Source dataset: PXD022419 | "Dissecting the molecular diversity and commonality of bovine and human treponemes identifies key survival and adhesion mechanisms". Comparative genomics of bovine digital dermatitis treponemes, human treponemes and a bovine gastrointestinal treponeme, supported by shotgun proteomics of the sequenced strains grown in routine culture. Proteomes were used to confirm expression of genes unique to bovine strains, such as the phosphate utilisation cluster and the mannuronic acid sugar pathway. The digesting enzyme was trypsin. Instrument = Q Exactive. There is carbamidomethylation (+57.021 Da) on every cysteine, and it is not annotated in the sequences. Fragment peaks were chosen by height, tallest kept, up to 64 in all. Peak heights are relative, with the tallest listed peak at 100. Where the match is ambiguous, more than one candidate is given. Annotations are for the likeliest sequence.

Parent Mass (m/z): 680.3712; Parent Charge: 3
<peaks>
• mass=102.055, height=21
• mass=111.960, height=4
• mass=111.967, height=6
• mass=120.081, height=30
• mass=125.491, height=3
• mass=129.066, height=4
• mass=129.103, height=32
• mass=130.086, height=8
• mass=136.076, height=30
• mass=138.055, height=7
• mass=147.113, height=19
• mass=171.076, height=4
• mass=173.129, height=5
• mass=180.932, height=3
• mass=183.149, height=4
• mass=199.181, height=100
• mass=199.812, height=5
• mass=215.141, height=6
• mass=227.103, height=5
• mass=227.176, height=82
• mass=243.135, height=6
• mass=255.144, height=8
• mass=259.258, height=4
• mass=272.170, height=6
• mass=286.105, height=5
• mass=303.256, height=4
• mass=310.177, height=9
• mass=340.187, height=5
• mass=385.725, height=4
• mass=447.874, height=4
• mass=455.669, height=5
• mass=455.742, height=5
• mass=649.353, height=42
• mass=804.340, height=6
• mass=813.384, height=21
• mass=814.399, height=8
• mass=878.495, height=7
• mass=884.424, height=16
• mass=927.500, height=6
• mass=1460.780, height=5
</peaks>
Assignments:
y_1 +K 147.113
y_2 +Y 310.177
y_5 +PEL 649.353
y_7 +TK 878.495
b_2 +IL 227.176
y_1-H2O 129.103
y_1-NH3 130.086
a_2 199.181
internal LE-CO 215.141
internal PE 227.103
internal LE 243.135
internal PEL 340.187
imm. E 102.055
imm. F 120.081
imm. Y 136.076
Best candidate: ILLLESSEEFTKPELYK
Estimated probability: 0.90
Mods: none; Chemical formula: C95H151N19O30; Precursor mass error: +2.1 ppm; Backbone bonds with an ion: 5 of 16; Source protein: LD-carboxypeptidase (TPE_1744, S6A0J7); Protein positions: 247-263; Measured neutral mass: 2038.092 Da